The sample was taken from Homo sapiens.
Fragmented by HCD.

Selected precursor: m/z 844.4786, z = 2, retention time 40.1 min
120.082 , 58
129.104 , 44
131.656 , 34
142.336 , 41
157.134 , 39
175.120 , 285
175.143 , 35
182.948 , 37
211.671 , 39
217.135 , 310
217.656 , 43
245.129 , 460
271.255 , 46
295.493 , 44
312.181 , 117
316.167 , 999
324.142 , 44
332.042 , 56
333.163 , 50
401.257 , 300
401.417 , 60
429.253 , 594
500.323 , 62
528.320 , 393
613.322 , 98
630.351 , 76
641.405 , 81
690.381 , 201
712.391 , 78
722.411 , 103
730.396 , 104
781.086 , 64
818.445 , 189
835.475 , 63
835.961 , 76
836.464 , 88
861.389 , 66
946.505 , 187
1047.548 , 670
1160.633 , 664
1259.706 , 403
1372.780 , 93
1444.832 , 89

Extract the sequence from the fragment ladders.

Precursor m/z 844.4786, charge 2+, neutral mass 1686.943 Da.

The y ions, taken from the C-terminus, build up from water plus a proton (19.018):
y1 175.120: +156.102 = R
y2 312.181: +137.061 = H
y ion 690.381: +378.200 = unidentified residues
y ion 818.445: +128.064 = Q
y ion 946.505: +128.060 = Q
y ion 1047.548: +101.043 = T
y ion 1160.633: +113.085 = L/I
y ion 1259.706: +99.073 = V
y ion 1372.780: +113.074 = L/I
MH+ exceeds the last y ion by 315.17, corresponding to unidentified residues

b ladder, read from the N-terminal end, beginning with a proton (1.007):
b2 245.129: +244.122 = a gap consistent with F + P, or L/I + M
b3 316.167: +71.038 = A
b4 429.253: +113.086 = L/I
b5 528.320: +99.067 = V
b6 641.405: +113.085 = L/I

So far the sequence reads [244.122 Da]ALVLTQQ[378.200 Da]HR, with masses in place of the unread parts. L stands for leucine or isoleucine, which have the same mass.

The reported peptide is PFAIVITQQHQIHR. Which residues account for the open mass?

244.122 = PF (calculated 244.121)
378.200 = HQI (calculated 378.202)
Whole peptide: calculated 1686.932 Da, measured 1686.943.

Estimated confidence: 0.99
What each peak is:
- y1, 175.120
- y2, 312.181
- y5, 690.381
- y6, 818.445
- y7, 946.505
- y8, 1047.548
- y9, 1160.633
- y10, 1259.706
- y10²⁺, 630.351
- y11, 1372.780
- y12²⁺, 722.411
- b2, 245.129
- b3, 316.167
- b4, 429.253
- b5, 528.320
- b6, 641.405
- a2, 217.135
- a4, 401.257
- a5, 500.323
- precursor-H2O²⁺, 835.475
- precursor-NH3²⁺, 835.961
- imm F, 120.082
- precursor-NH3²⁺ M+1, 836.464